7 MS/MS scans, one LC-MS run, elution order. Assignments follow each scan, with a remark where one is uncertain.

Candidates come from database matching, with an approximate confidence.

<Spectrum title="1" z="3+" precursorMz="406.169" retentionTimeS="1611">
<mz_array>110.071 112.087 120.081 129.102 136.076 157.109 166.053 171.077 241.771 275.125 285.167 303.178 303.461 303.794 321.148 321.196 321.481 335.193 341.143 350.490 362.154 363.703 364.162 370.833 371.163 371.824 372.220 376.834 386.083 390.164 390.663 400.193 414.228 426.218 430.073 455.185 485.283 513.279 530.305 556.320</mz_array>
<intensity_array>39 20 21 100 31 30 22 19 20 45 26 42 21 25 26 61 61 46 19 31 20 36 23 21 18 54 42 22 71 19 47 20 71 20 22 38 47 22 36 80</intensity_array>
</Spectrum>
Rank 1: unknown

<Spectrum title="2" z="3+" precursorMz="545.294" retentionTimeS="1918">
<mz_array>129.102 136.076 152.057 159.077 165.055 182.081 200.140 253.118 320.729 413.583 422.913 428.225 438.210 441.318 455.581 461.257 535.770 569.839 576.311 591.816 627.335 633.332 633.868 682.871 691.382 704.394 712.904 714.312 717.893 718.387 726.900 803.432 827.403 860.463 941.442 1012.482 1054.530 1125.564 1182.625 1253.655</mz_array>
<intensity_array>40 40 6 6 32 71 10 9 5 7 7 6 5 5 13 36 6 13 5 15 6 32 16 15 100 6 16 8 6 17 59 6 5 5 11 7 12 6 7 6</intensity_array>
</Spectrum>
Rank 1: AKKLNIARNEQDAY
Probability correct: 0.90
Formula: C70H116N22O23; Explained intensity: 53%
Identified fragments: [(136.08, "Imm-Y"), (182.08, "y1"), (200.14, "b2"), (253.12, "y2"), (441.32, "b4"), (569.84, "b10(2+)"), (633.87, "b11(2+)"), (682.87, "b12-17(2+)"), (691.38, "b12(2+)"), (717.89, "b13-18(2+)"), (718.39, "b13-17(2+)"), (726.90, "b13(2+)")]

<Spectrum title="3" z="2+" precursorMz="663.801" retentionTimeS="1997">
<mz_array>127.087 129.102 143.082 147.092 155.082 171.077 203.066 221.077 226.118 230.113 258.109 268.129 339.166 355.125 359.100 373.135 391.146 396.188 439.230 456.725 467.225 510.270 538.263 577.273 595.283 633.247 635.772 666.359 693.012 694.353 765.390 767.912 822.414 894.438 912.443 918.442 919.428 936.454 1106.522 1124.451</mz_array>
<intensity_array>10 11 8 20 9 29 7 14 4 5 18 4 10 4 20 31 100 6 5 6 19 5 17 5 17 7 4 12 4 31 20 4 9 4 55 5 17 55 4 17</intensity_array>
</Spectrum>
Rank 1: no reliable match

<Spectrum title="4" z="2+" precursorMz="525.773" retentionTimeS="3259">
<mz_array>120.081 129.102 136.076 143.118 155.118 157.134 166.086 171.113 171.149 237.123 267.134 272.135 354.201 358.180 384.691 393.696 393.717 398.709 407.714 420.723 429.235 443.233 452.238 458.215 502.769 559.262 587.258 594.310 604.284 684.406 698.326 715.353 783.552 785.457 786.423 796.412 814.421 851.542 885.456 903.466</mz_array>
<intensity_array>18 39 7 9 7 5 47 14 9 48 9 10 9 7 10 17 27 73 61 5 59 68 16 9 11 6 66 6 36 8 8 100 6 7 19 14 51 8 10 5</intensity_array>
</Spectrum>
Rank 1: FPGGAERVAF
Probability correct: 0.55
Identified fragments: [(120.08, "Imm-F"), (143.12, "internal VA-28"), (166.09, "y1"), (171.11, "internal VA"), (237.12, "y2"), (358.18, "b7(2+)"), (398.71, "b8-18(2+)"), (407.71, "b8(2+)"), (443.23, "b9(2+)"), (452.24, "y9(2+)"), (698.33, "b7-17"), (715.35, "b7"), (786.42, "a8"), (796.41, "b8-18"), (814.42, "b8"), (885.46, "b9"), (903.47, "y9")]

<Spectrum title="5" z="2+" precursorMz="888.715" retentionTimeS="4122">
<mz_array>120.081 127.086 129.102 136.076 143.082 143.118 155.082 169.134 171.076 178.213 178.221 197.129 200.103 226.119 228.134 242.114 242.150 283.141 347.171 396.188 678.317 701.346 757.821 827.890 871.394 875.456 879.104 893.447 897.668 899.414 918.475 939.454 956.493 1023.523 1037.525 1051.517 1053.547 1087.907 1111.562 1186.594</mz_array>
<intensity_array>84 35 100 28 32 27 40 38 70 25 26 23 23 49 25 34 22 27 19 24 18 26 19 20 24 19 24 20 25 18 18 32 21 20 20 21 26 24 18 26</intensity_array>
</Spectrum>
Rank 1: not identified

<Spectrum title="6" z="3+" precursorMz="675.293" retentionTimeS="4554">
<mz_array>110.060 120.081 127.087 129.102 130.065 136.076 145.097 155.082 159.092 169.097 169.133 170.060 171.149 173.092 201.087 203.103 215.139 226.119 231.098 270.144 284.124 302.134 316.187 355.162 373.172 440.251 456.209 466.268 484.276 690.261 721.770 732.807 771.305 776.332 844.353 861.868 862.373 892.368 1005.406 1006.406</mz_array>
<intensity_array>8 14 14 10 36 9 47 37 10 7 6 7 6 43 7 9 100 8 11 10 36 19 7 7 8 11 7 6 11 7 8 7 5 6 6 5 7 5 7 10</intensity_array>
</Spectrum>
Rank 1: no peptide assigned

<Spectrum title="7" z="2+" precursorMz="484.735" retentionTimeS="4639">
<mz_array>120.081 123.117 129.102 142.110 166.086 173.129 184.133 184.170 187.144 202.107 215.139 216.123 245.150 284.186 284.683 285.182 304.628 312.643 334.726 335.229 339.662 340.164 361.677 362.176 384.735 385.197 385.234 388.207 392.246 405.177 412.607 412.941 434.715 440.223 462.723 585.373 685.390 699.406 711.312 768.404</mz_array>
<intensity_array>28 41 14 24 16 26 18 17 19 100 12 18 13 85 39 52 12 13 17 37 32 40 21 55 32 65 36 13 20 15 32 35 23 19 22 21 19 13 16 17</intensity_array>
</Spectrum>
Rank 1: not identified

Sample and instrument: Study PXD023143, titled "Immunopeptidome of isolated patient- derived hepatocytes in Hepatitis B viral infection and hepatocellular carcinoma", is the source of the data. Biological source: Homo sapiens. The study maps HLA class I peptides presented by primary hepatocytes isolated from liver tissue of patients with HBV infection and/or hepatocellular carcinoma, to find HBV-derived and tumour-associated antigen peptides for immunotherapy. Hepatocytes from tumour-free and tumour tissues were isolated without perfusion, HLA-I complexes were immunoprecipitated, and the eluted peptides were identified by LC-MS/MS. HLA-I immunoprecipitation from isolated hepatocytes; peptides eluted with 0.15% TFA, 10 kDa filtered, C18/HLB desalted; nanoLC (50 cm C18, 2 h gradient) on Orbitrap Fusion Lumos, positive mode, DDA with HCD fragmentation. Sample conditions: extract: HLA-I bound peptides (immunoprecipitation). The peptides were analyzed without enzymatic digestion. The measurements used Orbitrap Fusion Lumos as the mass spectrometer and HCD for fragmentation.